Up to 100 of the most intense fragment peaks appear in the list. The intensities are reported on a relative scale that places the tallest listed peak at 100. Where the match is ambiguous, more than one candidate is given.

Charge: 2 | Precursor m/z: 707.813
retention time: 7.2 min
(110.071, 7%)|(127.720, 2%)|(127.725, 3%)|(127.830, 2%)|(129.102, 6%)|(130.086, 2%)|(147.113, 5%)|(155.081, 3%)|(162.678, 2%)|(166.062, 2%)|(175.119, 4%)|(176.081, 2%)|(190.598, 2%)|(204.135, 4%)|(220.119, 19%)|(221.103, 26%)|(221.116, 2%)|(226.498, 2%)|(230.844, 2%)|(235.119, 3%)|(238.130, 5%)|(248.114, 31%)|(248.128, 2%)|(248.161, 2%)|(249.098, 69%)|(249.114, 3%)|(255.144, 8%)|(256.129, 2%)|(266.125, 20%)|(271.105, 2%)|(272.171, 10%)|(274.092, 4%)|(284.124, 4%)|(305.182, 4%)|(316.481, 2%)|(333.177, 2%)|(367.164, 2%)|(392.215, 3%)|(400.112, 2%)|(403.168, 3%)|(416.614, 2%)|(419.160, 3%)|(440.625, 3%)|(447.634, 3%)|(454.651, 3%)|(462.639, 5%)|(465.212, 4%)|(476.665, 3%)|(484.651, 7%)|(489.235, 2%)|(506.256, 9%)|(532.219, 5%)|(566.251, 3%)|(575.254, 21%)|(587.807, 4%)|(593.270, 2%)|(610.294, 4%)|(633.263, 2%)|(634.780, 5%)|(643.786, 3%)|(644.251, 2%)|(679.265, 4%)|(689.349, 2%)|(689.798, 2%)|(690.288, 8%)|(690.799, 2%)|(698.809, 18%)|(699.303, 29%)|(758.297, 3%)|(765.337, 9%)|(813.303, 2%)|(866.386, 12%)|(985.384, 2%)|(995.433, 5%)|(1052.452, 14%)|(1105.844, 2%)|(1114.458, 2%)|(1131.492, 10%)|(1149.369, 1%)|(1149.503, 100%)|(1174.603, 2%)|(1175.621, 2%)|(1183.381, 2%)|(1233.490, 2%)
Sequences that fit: {"QHPGETGSDNSGTK": 0.99}
Mods: none; Molecular formula: C55H87N19O25; Calculated mass: 1413.6120 Da; Bonds covered: 11 of 13; Neutral mass: 1413.611 Da; Order not fixed by the main ion series: G7-D9
Fragment assignments:
| m/z | ion |
|---|---|
| 1149.503 | y12 |
| 249.098 | b2-NH3 |
| 248.114 | b2-H2O |
| 699.303 | parent-NH3++ |
| 575.254 | y12++ |
| 266.125 | b2 |
| 698.809 | parent-H2O++ |
| 1052.452 | y11 |
| 866.386 | y9 |
| 1131.492 | y12-H2O |
| 506.256 | y5 |
| 765.337 | y8 |
| 690.288 | b7-NH3 |
| 110.071 | immonium H |
| 129.102 | y1-H2O |
| 147.113 | y1 |
| 995.433 | y10 |
| 238.130 | a2 |
| 532.219 | b5-NH3 |
| 634.780 | y13-H2O++ |
| 284.124 | int(PGE) |
| 305.182 | y3 |
| 566.251 | y12-H2O++ |
| 643.786 | y13++ |
| 235.119 | int(HP) |
| 392.215 | y4 |
| 155.081 | int(PG) |
| 403.168 | b4-NH3 |
| 633.263 | b6-NH3 |
| 130.086 | y1-NH3 |
| 248.161 | y2 |
| 489.235 | y5-NH3 |

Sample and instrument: Species of origin: Bos taurus. Limited proteolysis coupled to mass spectrometry (LiP-MS) was used to map structural changes in the rod cyclic nucleotide-gated channel when it binds calmodulin, directly in native bovine rod outer segment membranes. Membrane suspensions were incubated with increasing amounts of calmodulin (0-3 ug) and briefly digested with proteinase K (LiP), or mock-treated with water as trypsin-only controls, in quadruplicates. Experimental condition: material: rod outer segment membranes. For digestion, trypsin was used. The fragmentation method was HCD, and the measurements were made on Orbitrap Exploris 480.